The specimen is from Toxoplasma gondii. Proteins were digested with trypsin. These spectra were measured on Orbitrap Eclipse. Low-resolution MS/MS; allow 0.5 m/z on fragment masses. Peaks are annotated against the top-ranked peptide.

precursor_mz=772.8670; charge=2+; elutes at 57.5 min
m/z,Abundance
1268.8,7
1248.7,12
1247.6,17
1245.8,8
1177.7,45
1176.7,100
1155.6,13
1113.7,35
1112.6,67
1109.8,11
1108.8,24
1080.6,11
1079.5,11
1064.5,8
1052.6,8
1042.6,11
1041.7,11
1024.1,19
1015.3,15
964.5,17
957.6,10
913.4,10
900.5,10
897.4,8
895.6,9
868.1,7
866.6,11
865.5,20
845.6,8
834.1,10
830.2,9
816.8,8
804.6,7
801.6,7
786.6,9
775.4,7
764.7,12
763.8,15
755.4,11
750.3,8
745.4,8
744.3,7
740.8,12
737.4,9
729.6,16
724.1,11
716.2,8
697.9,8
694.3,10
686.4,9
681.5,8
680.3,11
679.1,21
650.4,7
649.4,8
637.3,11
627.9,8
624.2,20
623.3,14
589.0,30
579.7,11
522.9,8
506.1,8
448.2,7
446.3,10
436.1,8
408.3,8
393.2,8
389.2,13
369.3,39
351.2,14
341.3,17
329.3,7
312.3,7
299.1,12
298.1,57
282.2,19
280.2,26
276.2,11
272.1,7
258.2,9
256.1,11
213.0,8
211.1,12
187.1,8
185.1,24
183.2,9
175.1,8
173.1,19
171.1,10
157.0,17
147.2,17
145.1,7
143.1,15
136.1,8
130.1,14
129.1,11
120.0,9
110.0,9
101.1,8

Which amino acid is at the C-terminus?
Residue: arginine (R).

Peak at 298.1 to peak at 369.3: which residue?
The match is alanine (A): gap 71.2, residue mass 71.0.

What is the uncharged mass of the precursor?
Neutral mass = 2 × (m/z − 1.00728) = 1543.719 Da.

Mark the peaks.
175.1 [y1]; 393.2 [y3]; 637.3 [y5]; 750.3 [y6]; 865.5 [y7]; 964.5 [y8]; 1079.5 [y9]; 1176.7 [y10]; 589.0 [y10²⁺]; 1247.6 [y11]; 729.6 [y13²⁺]; 185.1 [b2]; 298.1 [b3]; 369.3 [b4]; 280.2 [b3-H2O]; 351.2 [b4-H2O]; 448.2 [b5-H2O]; 341.3 [a4]; 157.0 [a2 or y1-H2O]; 866.6 [y7 M+1]; 1177.7 [y10 M+1]; 1248.7 [y11 M+1]

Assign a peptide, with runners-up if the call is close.
SPLAPDVDIEDM(ox)AR
Reliability: high
Lower-ranked matches: none

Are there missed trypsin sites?
Missed sites: 0.